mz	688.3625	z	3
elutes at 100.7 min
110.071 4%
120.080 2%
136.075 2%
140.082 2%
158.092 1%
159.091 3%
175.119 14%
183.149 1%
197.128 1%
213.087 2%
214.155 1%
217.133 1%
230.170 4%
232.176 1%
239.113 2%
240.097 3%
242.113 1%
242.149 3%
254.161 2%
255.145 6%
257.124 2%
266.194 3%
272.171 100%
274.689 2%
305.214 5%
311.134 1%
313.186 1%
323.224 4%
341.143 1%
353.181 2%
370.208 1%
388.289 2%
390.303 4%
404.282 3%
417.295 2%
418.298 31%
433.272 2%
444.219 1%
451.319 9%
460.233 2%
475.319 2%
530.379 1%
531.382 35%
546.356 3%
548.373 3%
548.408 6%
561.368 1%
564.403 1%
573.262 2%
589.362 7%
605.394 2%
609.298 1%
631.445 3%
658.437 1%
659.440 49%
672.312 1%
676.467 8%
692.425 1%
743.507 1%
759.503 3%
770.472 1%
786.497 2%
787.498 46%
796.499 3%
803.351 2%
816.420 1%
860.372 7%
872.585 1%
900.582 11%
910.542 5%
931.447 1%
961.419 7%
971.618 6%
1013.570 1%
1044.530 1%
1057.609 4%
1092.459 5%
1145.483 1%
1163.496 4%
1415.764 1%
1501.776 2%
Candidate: [TMTpro]-LLQQLAMTGTEEGDPR
Posterior probability: 99%
PTMs: a TMTpro tag on the N-terminus
Formula: C81[13C]7H148N22[15N]2O30S
Monoisotopic mass: 2062.0689 Da
Cleavages seen: 13 of 15
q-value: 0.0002
Protein: GTPase-activating protein and VPS9 domain-containing protein 1 (Gapvd1, Q6PAR5)
Position in protein: 347-362
Protein's organism: Mus musculus
Order not fixed by the main ion series: T10-E11, G13-D14
Ions assigned: 158.092 = y1-NH3; 175.119 = y1; 213.087 = int. DP; 214.155 = int. LQ-CO; 242.149 = int. LQ; 254.161 = y2-H2O; 255.145 = y2-NH3; 257.124 = int. QQ; 272.171 = y2; 305.214 = tag ion; 313.186 = int. QLA; 370.208 = int. LQQ; 390.303 = a1; 418.298 = b1; 444.219 = y4; 531.382 = b2; 573.262 = y5; 631.445 = a3; 659.440 = b3; 759.503 = a4; 770.472 = b4-NH3; 787.498 = b4; 803.351 = y7; 860.372 = y8; 872.585 = a5; 900.582 = b5; 961.419 = y9; 971.618 = b6; 1092.459 = y10; 1145.483 = y11-H2O; 1163.496 = y11

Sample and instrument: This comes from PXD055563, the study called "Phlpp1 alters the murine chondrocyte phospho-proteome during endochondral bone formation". Taxon: Mus musculus. Recorded for this sample: material: chondrocytes; extract: total protein (unenriched); fraction: 10. For digestion, trypsin was used. Measured on Orbitrap Fusion Lumos.